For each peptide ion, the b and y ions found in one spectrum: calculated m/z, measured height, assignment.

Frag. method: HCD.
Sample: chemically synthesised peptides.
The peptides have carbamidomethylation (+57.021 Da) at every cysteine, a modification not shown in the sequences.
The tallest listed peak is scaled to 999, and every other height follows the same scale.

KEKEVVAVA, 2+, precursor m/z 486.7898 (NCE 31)
189.123 278 y2+
258.145 37 b2+
260.160 21 y3+
307.679 27 b5++
357.213 109 b6++
386.240 35 b3+
392.732 203 b7++
442.266 44 b8++
515.282 39 b4+
587.340 14 y6+
614.351 246 b5+
713.419 284 b6+
715.435 7 y7+
784.456 999 b7+
883.525 59 b8+

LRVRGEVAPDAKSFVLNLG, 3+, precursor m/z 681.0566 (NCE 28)
189.123 248 y2+
303.166 167 y3+
356.217 152 b6++
405.751 41 b7++
416.250 55 y4+
441.269 129 b8++
547.309 999 b10++
582.828 294 b11++
646.875 597 b12++
662.387 57 y6+
690.391 96 b13++
763.926 362 b14++
813.460 841 b15++
870.002 991 b16++
927.023 452 b17++
948.551 79 y9+

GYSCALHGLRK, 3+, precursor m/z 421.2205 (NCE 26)
147.113 15 y1+
221.092 68 b2+
303.214 9 y2+
305.693 26 y5++
308.124 5 b3+
362.235 16 y6++
397.753 40 y7++
416.298 3 y3+
473.319 69 y4+
477.769 121 y8++
521.285 999 y9++
610.378 78 y5+
723.462 31 y6+
794.500 36 y7+

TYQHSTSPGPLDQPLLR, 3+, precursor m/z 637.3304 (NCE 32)
175.119 494 y1+
249.674 100 y4++
288.203 99 y2+
401.287 71 y3+
476.285 651 y8++
498.340 946 y4+
528.741 116 b10++
530.236 159 b4+
553.322 293 y10++
626.398 535 y5+
718.315 75 b6+
741.425 999 y6+
805.348 387 b7+
854.509 273 y7+
951.562 205 y8+
959.422 506 b9+
1008.584 280 y9+

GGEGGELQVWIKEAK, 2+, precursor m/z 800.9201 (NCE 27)
115.050 57 b2+
147.113 246 y1+
218.150 500 y2+
244.093 185 b3+
301.114 89 b4+
347.193 316 y3+
358.136 25 b5+
475.287 723 y4+
487.178 221 b6+
557.835 87 y9++
588.372 362 y5+
600.262 230 b7+
622.356 104 y10++
650.867 214 y11++
679.377 875 y12++
692.349 27 b13++
727.867 69 b14++
728.321 245 b8+
743.899 367 y13++
772.409 136 y14++
774.451 999 y6+
827.389 433 b9+
873.519 645 y7+
1001.578 700 y8+
1013.469 186 b10+
1114.662 600 y9+
1126.553 259 b11+
1243.704 144 y10+
1254.648 15 b12+
1300.726 100 y11+
1357.747 100 y12+
1383.690 254 b13+
1454.727 146 b14+

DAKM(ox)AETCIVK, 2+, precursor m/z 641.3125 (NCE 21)
147.113 153 y1+
246.181 124 y2+
315.166 226 b3+
359.265 39 y3+
462.202 126 b4+
518.726 58 b9++
519.296 39 y4+
533.239 80 b5+
548.280 702 y9++
568.260 59 b10++
583.799 999 y10++
620.344 163 y5+
662.281 99 b6+
749.386 122 y6+
763.329 25 b7+
820.423 320 y7+
923.360 33 b8+
967.459 458 y8+
1036.444 99 b9+
1135.512 110 b10+

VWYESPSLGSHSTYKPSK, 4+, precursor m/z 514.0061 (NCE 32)
147.113 388 y1+
234.145 138 y2+
286.155 784 b2+
331.198 946 y3+
449.218 189 b3+
459.293 81 y4+
463.577 467 y13+++
474.251 245 y8++
492.588 85 y14+++
517.767 109 y9++
546.278 847 y10++
578.261 191 b4+
602.820 724 y11++
646.336 923 y12++
665.293 182 b5+
694.862 999 y13++
723.404 134 y6+
738.378 922 y14++
762.346 113 b6+
802.899 270 y15++
810.436 388 y7+
849.378 130 b7+
884.431 133 y16++
947.495 80 y8+
1091.548 190 y10+